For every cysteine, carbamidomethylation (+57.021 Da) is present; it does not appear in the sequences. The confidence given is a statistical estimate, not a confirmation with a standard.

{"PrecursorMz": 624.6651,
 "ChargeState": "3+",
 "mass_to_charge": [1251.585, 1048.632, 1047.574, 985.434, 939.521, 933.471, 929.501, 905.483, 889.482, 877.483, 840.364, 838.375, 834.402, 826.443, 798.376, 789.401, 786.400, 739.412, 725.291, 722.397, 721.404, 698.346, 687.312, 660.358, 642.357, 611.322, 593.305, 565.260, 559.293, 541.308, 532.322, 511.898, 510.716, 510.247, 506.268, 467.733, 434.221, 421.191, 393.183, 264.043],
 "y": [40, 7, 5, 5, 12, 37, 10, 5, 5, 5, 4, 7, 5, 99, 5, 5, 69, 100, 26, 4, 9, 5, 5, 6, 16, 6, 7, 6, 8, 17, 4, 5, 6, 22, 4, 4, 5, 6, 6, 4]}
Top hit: IHVCLYFISPTGHSLK
Est. probability: 0.90
Mods: only the fixed ones; Monoisotopic mass: 1870.9764 Da; Precursor mass error: -1.6 ppm; Share of listed intensity explained: 65%; Backbone bonds with an ion: 7 of 15; From protein: Septin-10 (SEPTIN10, Q9P0V9); Protein's organism: Homo sapiens; Neutral mass: 1870.973 Da
Fragment ions:
ion	m/z
y5	541.31
y6 +T	642.36
y7 +P	739.41
y8 +S	826.44
y9 +I	939.52
b4	510.25
b6 +LY	786.40
b7 +F	933.47
y7-H2O	721.40
y7-NH3	722.40
internal PTGHSL	593.31

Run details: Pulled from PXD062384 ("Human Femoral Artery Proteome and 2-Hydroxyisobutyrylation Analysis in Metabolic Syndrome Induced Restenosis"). Biological source: Homo sapiens. Protease: trypsin. The data come from timsTOF Pro. Note that fragments of known charge are reported as if singly charged.